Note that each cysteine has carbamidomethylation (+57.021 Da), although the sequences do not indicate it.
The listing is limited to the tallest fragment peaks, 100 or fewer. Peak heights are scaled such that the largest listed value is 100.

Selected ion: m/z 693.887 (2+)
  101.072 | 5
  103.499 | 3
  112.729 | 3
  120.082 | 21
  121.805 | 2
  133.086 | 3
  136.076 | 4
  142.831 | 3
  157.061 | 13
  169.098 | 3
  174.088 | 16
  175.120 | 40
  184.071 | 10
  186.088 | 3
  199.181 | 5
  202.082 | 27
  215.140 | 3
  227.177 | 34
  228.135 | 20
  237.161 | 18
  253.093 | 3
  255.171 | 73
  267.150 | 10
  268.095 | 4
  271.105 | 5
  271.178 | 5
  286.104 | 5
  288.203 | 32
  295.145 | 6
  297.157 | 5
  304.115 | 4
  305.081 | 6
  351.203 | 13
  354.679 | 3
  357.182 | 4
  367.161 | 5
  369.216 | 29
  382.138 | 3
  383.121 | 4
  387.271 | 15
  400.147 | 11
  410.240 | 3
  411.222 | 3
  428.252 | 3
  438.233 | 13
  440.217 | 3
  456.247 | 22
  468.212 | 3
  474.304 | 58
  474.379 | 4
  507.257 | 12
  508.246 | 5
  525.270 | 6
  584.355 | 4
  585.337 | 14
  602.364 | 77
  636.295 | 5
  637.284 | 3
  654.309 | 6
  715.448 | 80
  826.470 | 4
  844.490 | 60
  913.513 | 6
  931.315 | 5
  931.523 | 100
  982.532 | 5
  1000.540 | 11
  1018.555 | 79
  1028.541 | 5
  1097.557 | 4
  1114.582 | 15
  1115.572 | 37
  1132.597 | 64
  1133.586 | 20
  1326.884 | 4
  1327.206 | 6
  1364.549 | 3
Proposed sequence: (fo)-LINSSEIQSVLR
Chance of being right: 80%
Fragment ions:
ion	m/z
imm. Q	101.072
int. NS-CO	174.088
y1	175.120
int. NS-H2O	184.071
int. NS	202.082
a2	227.177
int. IN	228.135
b2-H2O	237.161
b2	255.171
y2-NH3	271.178
int. SSE-H2O	286.104
y2	288.203
int. SSE	304.115
b3-H2O	351.203
b3	369.216
y3	387.271
a4	428.252
b4-H2O	438.233
b4	456.247
y4	474.304
b5-H2O	525.270
y5-H2O	584.355
y5-NH3	585.337
y5	602.364
b6-H2O	654.309
y6	715.448
y7	844.490
y8-H2O	913.513
y8	931.523
y9-H2O	1000.540
y9	1018.555
y10-H2O	1114.582
y10-NH3	1115.572
y10	1132.597

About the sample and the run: Origin (species): Sordaria macrospora. The protease here was trypsin. Setup: Q Exactive HF, HCD.